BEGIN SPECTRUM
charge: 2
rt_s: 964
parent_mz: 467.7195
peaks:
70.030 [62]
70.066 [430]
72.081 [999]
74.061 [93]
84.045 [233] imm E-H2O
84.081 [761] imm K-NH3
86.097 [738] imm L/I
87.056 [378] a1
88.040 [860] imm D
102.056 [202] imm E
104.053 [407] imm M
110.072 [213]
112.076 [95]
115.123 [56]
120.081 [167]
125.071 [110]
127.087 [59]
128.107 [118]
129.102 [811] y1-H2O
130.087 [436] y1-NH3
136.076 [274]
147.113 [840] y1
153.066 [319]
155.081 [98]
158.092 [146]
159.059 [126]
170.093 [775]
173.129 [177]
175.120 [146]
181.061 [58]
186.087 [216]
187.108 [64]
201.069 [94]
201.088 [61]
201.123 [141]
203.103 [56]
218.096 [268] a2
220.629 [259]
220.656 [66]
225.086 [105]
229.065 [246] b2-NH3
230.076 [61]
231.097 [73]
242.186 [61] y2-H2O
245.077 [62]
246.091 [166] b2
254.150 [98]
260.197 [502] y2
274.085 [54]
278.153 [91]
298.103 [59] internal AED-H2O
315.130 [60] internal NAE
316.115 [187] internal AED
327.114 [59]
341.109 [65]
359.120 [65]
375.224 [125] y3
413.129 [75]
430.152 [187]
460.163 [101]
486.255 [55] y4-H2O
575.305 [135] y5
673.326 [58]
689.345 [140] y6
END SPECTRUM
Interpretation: NMNAEDIK, probability 0.99
PTMs: none; Monoisotopic mass: 933.4226 Da; Matched intensity: 54%; Cleavages seen: 5 of 7; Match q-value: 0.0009; From protein: isoleucine--tRNA ligase (PF3D7_1332900, Q8IDZ9); Organism: Plasmodium falciparum

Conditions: The sample is from Plasmodium falciparum 3D7. The enzyme used for digestion was trypsin. MS instrument: Q Exactive HF | fragmentation: HCD.